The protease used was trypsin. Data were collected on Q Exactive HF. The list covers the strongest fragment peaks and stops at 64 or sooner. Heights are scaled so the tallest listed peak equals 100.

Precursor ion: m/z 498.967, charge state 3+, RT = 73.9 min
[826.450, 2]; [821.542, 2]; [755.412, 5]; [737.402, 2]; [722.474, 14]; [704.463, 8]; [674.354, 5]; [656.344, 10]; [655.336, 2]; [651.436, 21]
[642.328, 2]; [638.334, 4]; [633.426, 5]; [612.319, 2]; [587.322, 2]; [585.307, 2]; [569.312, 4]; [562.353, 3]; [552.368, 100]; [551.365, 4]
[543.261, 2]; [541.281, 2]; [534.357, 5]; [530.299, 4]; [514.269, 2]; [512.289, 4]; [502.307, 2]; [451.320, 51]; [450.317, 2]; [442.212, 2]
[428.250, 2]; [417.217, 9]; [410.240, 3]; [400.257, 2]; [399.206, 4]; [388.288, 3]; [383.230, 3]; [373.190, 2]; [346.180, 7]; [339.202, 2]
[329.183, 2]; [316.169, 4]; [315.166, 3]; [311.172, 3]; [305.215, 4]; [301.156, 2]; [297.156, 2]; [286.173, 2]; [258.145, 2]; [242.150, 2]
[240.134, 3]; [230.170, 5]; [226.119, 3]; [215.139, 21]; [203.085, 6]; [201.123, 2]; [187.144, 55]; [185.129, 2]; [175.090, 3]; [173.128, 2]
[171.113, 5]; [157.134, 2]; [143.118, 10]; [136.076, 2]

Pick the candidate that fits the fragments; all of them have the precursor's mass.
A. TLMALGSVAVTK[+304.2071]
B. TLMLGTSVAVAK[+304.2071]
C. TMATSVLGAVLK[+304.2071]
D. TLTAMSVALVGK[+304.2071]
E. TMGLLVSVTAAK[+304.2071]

A, namely TLMALGSVAVTK[+304.2071].

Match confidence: 0.99
Ions assigned:
m/z 451.320: y(1)
m/z 552.368: y(2)
m/z 651.436: y(3)
m/z 722.474: y(4)
m/z 821.542: y(5)
m/z 215.139: b(2)
m/z 346.180: b(3)
m/z 417.217: b(4)
m/z 530.299: b(5)
m/z 587.322: b(6)
m/z 674.354: b(7)
m/z 534.357: y(2)-H2O
m/z 633.426: y(3)-H2O
m/z 704.463: y(4)-H2O
m/z 399.206: b(4)-H2O
m/z 512.289: b(5)-H2O
m/z 569.312: b(6)-H2O
m/z 656.344: b(7)-H2O
m/z 755.412: b(8)-H2O
m/z 826.450: b(9)-H2O
m/z 187.144: a(2)
m/z 502.307: a(5)
m/z 143.118: internal LG-CO
m/z 157.134: internal AL-CO
m/z 171.113: internal LG
m/z 173.128: internal VT-CO
m/z 175.090: internal MA-CO
m/z 185.129: internal AL
m/z 201.123: internal VT
m/z 203.085: internal MA
m/z 240.134: internal LGS-H2O
m/z 242.150: internal ALG
m/z 258.145: internal LGS
m/z 315.166: internal GSVA
m/z 316.169: internal LMA
m/z 329.183: internal ALGS
m/z 373.190: internal MALG
m/z 305.215: intact tag